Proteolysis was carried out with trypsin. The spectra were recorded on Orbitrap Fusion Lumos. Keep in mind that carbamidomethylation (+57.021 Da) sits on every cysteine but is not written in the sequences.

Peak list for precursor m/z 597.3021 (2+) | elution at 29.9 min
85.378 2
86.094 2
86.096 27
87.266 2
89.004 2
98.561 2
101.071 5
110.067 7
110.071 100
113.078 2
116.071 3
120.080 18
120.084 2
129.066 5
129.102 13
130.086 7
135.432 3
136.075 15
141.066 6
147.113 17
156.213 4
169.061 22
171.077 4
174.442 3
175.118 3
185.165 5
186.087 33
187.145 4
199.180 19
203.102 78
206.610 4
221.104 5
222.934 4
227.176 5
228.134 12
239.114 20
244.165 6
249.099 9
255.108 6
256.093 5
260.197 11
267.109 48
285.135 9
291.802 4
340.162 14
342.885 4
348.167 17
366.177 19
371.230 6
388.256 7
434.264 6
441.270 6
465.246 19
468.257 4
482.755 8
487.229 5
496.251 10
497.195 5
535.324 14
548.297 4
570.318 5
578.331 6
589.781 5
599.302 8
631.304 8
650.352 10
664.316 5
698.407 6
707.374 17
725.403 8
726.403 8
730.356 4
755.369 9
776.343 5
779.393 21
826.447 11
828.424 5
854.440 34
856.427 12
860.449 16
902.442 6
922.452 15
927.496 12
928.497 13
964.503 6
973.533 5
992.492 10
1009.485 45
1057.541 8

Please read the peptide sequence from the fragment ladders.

Precursor m/z 597.3021 at 2+ works out to 1192.590 Da neutral mass.

y ladder (C-terminus first), start = water + proton (19.018):
y2 203.102: +184.084 = a mass that would fit P + S
y3 340.162: +137.060 = H
y4 487.229: +147.067 = F
y? 828.424: +341.195 = an open gap
y? 927.496: +99.072 = V
Step from the last y ion to MH+: 266.10 = a mass that would fit E + H

The b ladder begins at 1.007 (a proton) and is read from the N-terminus:
b2 267.109: +266.102 = a mass that would fit E + H
b3 366.177: +99.068 = V
b4 465.246: +99.069 = V
b5 578.331: +113.085 = L/I
b6 707.374: +129.043 = E
b7 854.440: +147.066 = F
Mass difference, last b ion to MH+ minus H2O: 321.15 = an open gap

These singly charged ions give only part of the sequence: {266.102}VVLEFH{184.084}. Each L may be isoleucine.

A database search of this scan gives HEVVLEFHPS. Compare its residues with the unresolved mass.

Gap 266.102 -> HE (266.102)
Gap 184.084 -> PS (184.085)
Calculated mass 1192.588 Da; observed 1192.590 Da.

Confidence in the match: 0.99
Assigned peaks:
mz,ion
110.071,imm. H
203.102,y2
267.109,b2
854.440,b7
86.096,imm. L/I
239.114,a2
366.177,b3
465.246,b4
120.080,imm. F
348.167,b3-18
707.374,b6
340.162,y3
928.497,y8 isotope
927.496,y8
826.447,a7
496.251,b8^2
249.099,b2-18
285.135,int. FH
441.270,int. EVVL
578.331,b5
487.229,y4
828.424,y7